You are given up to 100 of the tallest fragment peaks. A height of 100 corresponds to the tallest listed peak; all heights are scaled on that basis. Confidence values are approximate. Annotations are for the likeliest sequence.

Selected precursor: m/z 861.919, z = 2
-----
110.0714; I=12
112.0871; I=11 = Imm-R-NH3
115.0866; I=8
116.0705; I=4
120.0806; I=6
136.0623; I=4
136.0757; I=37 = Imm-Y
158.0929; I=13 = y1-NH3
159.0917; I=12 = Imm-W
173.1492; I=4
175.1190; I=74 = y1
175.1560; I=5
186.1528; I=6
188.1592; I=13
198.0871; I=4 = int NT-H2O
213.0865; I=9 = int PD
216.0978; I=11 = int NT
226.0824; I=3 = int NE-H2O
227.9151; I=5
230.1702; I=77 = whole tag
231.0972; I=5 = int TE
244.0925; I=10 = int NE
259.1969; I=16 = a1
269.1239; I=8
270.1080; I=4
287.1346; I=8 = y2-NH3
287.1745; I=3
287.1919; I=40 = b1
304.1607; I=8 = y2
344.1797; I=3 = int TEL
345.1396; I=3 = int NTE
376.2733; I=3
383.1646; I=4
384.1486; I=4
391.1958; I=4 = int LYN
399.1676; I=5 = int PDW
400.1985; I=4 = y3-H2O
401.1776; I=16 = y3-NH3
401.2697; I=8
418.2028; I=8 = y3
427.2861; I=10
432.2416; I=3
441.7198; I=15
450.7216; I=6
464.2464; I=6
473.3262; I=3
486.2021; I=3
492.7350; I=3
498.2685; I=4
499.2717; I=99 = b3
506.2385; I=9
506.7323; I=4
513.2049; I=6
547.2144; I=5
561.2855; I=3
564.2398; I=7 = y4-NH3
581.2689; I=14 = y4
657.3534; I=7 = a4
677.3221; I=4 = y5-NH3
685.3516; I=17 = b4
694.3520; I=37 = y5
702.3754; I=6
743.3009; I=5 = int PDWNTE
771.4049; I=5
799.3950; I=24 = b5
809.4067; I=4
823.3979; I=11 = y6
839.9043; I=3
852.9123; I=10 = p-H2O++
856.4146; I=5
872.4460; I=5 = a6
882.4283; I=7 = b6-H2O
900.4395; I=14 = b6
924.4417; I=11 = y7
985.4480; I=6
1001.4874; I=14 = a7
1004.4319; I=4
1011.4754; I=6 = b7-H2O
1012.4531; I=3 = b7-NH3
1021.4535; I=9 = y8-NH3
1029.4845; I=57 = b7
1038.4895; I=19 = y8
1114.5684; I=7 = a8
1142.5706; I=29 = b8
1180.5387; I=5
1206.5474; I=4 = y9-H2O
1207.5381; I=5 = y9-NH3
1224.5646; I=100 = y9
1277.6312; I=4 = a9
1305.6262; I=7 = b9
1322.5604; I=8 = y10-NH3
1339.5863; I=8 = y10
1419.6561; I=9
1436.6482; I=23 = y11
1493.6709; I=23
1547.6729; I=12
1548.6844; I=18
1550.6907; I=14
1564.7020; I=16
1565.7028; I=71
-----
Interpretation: [TMT6plex]-GPDWNTELYNER
Confidence in the match: 99%
Modifications: a TMT 6/10/11-plex tag on the N-terminus
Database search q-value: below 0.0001
Source protein: Phosphorylase b kinase regulatory subunit alpha, skeletal muscle isoform (PHKA1, P46020)
Protein positions: 791-802
Stretches of unproven order: none

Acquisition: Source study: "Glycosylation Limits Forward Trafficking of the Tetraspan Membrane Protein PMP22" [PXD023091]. Species sampled: Homo sapiens. The sample: strain: HEK293; material: cell lysate; treatment: anti-myc co-immunoprecipitation (PMP22 bait); extract: anti-myc immunoprecipitate; method: TMT 6-plex, MudPIT LC-MS/MS. Proteolysis: trypsin. Fragmentation | HCD.